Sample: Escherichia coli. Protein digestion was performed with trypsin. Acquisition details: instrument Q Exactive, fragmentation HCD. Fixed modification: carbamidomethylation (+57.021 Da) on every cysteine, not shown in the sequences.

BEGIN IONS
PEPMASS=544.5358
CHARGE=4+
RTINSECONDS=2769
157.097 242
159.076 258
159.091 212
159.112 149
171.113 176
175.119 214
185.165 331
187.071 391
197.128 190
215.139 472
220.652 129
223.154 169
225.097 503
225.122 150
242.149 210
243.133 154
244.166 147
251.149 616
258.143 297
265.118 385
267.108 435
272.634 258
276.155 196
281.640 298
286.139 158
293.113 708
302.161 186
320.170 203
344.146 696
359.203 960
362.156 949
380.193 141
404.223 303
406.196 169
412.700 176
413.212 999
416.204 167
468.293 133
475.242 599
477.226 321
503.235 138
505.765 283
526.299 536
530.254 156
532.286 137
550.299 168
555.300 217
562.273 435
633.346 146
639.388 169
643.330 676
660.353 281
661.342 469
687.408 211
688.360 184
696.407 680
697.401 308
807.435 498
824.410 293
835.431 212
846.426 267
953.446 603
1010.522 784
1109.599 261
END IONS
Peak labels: y2 at 276.155; y3 at 413.212; y4 at 526.299; y5 at 639.388; y6 at 696.407; y9 at 1010.522; y9(2+) at 505.765; y10 at 1109.599; y10(2+) at 555.300; y14(2+) at 807.435; b2 at 225.097; b3 at 362.156; b4 at 475.242; b5 at 562.273; b5(2+) at 281.640; b6 at 661.342; b7 at 824.410; b7(2+) at 412.700; b8 at 953.446; b8(2+) at 477.226; y2-H2O at 258.143; y7-NH3(2+) at 404.223; b3-H2O at 344.146; b5-H2O(2+) at 272.634; b6-H2O at 643.330; a6 at 633.346; internal VG at 157.097; internal GE-CO at 159.076; internal GL at 171.113; internal GE at 187.071; internal EI-CO at 215.139; internal HI-CO at 223.154; internal EI-H2O at 225.122; internal EI at 243.133; internal HI at 251.149; internal YE-CO at 265.118; internal HE at 267.108; internal VGE at 286.139; internal YE at 293.113; internal LHE at 380.193; internal YEI at 406.196
Candidate peptides:
1. SHHISVYEIVGEQGLLHEK [very high, 99%]
Mods: none | Monoisotopic mass: 2174.1120 Da | Cleavages seen: 14 of 18 | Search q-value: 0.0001 | Protein's organism: Escherichia coli | Precursor neutral mass: 2174.114 Da